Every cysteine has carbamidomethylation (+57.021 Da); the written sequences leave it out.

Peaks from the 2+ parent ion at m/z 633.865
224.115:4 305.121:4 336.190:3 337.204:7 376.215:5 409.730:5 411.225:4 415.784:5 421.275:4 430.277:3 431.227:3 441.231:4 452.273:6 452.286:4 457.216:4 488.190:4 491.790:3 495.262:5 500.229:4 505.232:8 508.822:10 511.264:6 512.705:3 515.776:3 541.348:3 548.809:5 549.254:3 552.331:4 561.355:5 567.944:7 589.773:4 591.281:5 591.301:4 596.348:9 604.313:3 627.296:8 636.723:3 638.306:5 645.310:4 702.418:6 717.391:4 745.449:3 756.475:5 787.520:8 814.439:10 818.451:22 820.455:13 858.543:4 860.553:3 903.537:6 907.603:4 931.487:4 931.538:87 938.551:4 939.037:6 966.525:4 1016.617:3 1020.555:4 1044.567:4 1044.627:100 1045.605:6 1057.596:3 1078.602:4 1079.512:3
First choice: ADAPRPPLLLFG, 0.55
Fragment assignments:
224.115 4 ?
305.121 4 ?
336.190 3 y3
337.204 7 ?
376.215 5 ?
409.730 5 b8²⁺
411.225 4 ?
415.784 5 ?
421.275 4 ?
430.277 3 ?
431.227 3 ?
441.231 4 ?
452.273 6 ?
452.286 4 ?
457.216 4 ?
488.190 4 ?
491.790 3 ?
495.262 5 ?
500.229 4 ?
505.232 8 ?
508.822 10 ?
511.264 6 b5
512.705 3 ?
515.776 3 ?
541.348 3 ?
548.809 5 ?
549.254 3 ?
552.331 4 ?
561.355 5 internal-PRPPL
567.944 7 ?
589.773 4 ?
591.281 5 b6-NH3
591.301 4 ?
596.348 9 b11²⁺
604.313 3 ?
627.296 8 ?
636.723 3 ?
638.306 5 ?
645.310 4 ?
702.418 6 ?
717.391 4 ?
745.449 3 ?
756.475 5 y7
787.520 8 ?
814.439 10 ?
818.451 22 b8
820.455 13 ?
858.543 4 ?
860.553 3 ?
903.537 6 a9
907.603 4 ?
931.487 4 ?
931.538 87 b9
938.551 4 ?
939.037 6 ?
966.525 4 ?
1016.617 3 ?
1020.555 4 ?
1044.567 4 ?
1044.627 100 b10
1045.605 6 ?
1057.596 3 ?
1078.602 4 ?
1079.512 3 ?

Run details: This sample is of Caulobacter vibrioides NA1000 origin. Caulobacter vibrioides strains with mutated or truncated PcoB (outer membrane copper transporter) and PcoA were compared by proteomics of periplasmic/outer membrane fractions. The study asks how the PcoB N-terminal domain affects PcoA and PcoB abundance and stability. Sample conditions: strain: NA1000; medium: PYE. The sample was digested using trypsin. Instrument = timsTOF Pro.